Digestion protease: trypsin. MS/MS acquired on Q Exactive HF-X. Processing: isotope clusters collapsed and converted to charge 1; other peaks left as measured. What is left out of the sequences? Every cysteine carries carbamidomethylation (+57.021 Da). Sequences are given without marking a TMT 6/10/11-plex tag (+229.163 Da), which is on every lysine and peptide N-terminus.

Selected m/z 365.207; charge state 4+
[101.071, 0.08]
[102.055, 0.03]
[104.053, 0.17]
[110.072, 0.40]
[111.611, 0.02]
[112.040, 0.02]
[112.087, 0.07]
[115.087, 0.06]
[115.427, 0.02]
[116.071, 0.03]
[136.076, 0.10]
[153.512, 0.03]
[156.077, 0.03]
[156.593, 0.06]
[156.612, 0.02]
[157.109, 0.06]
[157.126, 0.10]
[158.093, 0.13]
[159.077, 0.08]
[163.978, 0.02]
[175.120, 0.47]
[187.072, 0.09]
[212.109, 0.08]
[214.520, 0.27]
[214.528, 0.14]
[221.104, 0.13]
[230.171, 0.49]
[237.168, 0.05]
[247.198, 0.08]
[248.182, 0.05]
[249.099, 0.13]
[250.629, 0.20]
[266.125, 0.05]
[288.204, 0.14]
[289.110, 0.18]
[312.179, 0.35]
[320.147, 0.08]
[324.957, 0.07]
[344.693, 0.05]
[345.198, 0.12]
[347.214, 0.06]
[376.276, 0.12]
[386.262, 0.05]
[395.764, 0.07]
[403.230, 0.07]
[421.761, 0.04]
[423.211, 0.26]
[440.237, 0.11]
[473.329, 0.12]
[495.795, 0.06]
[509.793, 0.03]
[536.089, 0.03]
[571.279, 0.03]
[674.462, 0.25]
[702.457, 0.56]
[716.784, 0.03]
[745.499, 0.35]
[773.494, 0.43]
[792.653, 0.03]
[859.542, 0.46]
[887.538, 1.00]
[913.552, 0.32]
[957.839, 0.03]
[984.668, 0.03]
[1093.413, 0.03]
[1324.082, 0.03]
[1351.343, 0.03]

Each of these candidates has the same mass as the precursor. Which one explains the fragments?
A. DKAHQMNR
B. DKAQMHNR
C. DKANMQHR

Result: C, DKANMQHR. Matched b and y ions stand at 4 for A, 4 for B and 10 for C.

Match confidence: almost certain
Ions assigned: imm. Q 101.071; imm. M 104.053; imm. H 110.072; imm. R-NH3 112.087; y2^2+ 156.593; y1-H2O 157.109; y1-NH3 158.093; y1 175.120; y3-NH3^2+ 212.109; intact tag 230.171; int QH 266.125; y2 312.179; b1 345.198; y3-NH3 423.211; y3 440.237; b5^2+ 509.793; y4 571.279; a2 674.462; b2 702.457; a3 745.499; b3 773.494; a4 859.542; b4 887.538